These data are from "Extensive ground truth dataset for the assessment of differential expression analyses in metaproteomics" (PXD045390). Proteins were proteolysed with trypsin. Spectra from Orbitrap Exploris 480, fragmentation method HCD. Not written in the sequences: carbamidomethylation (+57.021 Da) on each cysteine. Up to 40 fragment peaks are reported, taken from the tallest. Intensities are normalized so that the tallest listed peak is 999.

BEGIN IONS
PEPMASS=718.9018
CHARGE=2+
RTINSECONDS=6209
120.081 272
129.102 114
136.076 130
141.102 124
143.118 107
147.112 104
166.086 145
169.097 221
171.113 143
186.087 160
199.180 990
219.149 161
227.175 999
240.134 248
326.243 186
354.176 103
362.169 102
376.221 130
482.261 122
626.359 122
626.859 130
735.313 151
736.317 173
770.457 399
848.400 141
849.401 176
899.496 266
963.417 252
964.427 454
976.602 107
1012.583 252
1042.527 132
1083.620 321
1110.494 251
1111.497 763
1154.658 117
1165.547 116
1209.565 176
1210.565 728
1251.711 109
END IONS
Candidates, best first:
* ANPAALEPWLAGVK (weak, 50%)
* ANPAAIEPWLAGVK (weak, 50%)
Mass alone cannot separate the I and L versions.
Observed mass: 1435.789 Da
Marked peaks, assuming the first: y7 = 770.457, y10 = 1083.620, y8 = 899.496, y9 = 1012.583, b2 = 186.087, y12++ 13C = 626.859, y12++ = 626.359, y11 = 1154.658, y1-H2O = 129.102, y12 = 1251.711, y1 = 147.112, b4 = 354.176
Probable second peptide in the scan: LIVFDIDEDTGAK, charge 2, m/z 718.37; its peaks: b2 = 227.175, b3 = 326.243, y4 = 376.221, y7 = 735.313, y8 = 848.400, y10 = 1110.494, y11 = 1209.565